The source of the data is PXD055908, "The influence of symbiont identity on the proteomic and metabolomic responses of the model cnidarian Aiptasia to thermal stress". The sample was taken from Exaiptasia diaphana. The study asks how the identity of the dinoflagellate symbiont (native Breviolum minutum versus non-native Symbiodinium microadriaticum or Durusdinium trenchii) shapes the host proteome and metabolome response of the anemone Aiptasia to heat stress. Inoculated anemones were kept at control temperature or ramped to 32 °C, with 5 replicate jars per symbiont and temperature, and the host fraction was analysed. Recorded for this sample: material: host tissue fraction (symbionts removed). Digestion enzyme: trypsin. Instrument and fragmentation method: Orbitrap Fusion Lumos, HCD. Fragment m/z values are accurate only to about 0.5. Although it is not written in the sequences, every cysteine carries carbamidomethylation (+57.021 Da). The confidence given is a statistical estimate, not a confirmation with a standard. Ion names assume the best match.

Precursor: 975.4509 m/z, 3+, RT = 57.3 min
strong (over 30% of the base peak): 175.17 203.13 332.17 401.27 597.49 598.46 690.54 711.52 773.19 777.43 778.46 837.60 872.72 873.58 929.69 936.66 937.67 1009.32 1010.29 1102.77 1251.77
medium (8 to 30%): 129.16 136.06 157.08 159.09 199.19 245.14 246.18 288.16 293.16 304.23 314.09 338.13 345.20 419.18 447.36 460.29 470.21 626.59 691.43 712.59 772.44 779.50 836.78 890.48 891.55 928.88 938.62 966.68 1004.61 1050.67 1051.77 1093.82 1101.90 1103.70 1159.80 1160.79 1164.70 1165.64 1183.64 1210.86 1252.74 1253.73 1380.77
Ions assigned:
imm. Y	136.06
y1-18	157.08
imm. W	159.09
y1	175.17
b2	203.13
y2	288.16
a3 or b6^2	304.23
b3-18	314.09
b3	332.17
y3	401.27
b4	419.18
y5	597.49
y5 iso1	598.46
y11^2	626.59
y6	711.52
y6 iso1	712.59
y13^2	772.44
y15^2	872.72
b16-18^2 or y16^2	928.88
y8	936.66
y8 iso1	937.67
y17^2	1009.32
y9	1050.67
y9 iso1	1051.77
y19^2	1159.80
y10	1164.70
y10 iso1	1165.64
y11	1251.77
y11 iso1	1252.74
y12	1380.77
Peptide: SDESSTDWCLAEYESNNPKNPVILR
Confidence in the match: high
Chemical formula: C124H190N34O46S | Precursor error: +0.5 ppm | Backbone bonds with an ion: 17 of 24 | Source protein: Coactosin-like protein (A0A913XYB4) | Position in protein: 199-223 | Observed mass: 2923.331 Da